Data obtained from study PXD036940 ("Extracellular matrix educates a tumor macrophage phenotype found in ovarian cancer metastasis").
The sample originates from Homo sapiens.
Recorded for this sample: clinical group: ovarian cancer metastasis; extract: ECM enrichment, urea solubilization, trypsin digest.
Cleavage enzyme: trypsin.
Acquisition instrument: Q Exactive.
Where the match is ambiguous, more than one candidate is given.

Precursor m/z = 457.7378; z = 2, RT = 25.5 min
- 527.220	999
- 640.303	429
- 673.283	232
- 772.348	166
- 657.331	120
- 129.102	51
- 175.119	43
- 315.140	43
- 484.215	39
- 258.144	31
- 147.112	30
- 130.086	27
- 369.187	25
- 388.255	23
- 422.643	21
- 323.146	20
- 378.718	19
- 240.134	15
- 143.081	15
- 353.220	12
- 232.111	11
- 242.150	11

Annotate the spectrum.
{"147.112": "y1", "388.255": "y3", "378.718": "y6(2+)", "315.140": "b2", "527.220": "b4", "640.303": "b5", "129.102": "y1-H2O", "130.086": "y1-NH3", "258.144": "y2-NH3", "242.150": "int IQ", "369.187": "int RPD"}

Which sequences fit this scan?
(carb)-DRPDIQK 85%; or another sequence or form 15%

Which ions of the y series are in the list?
y1, y3 and y6.

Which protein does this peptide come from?
Enoyl-[acyl-carrier-protein] reductase, mitochondrial (MECR, Q9BV79), residues 217 to 223.

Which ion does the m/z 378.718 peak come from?
The peak at m/z 378.718 is assigned to y6(2+), which represents the last 6 residues (RPDIQK), charge 2+.